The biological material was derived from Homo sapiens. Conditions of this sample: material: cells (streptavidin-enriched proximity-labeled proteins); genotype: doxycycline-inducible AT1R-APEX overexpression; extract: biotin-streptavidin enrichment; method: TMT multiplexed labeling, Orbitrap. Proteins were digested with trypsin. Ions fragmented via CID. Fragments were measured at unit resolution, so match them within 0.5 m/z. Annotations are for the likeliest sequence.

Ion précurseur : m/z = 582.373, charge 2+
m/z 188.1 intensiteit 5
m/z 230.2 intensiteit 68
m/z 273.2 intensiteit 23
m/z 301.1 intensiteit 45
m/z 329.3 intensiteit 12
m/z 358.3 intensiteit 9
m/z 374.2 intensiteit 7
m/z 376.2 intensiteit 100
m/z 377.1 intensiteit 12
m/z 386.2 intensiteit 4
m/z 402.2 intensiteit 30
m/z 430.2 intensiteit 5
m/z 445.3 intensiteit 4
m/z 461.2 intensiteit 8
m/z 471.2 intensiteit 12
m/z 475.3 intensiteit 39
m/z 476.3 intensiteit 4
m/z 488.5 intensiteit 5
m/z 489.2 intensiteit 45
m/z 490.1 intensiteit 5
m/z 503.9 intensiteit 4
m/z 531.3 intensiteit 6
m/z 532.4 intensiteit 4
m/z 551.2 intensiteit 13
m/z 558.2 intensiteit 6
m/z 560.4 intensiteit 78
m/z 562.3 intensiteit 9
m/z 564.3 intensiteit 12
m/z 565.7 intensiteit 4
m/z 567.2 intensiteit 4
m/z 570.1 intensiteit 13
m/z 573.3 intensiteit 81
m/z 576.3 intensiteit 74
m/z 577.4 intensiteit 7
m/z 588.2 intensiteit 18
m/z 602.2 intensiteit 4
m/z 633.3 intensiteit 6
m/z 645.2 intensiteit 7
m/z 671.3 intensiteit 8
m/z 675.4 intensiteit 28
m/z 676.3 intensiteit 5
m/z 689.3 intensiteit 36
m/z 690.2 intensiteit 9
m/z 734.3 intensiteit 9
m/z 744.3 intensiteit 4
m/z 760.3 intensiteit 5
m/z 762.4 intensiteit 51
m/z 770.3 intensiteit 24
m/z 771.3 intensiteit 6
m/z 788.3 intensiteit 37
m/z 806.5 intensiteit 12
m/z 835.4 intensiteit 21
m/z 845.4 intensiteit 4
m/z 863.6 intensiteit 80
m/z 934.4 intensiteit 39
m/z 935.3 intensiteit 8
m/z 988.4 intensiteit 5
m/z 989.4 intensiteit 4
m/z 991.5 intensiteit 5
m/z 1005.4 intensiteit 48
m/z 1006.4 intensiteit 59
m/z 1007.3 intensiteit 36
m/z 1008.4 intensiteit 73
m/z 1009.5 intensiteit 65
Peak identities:
376.2,y1
475.3,y2
576.3,y3
675.4,y4
762.4,y5
863.6,y6
301.1,b1
402.2,b2
489.2,b3
588.2,b4
689.3,b5
788.3,b6
358.3,y1-H2O
329.3,y4-H2O++
845.4,y6-H2O
471.2,b3-H2O
671.3,b5-H2O
770.3,b6-H2O
273.2,a1
374.2,a2
461.2,a3
573.3,parent-H2O++
377.1,y1 isotope
476.3,y2 isotope
490.1,b3 isotope
577.4,y3 isotope
676.3,y4 isotope
690.2,b5 isotope
771.3,b6-H2O isotope
Top hit: (+229.16)-ATSVTVK(+229.16)
Chance of being right: 98%
Alternatives: none found
PTMs: a TMT 6/10/11-plex tag on the N-terminus and a TMT 6/10/11-plex tag on K7 | Share of listed intensity explained: 56% | Bonds covered: 6 of 6 | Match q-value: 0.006 | From protein: Protein sidekick-2 (SDK2, Q58EX2) | Precursor neutral mass: 1162.731 Da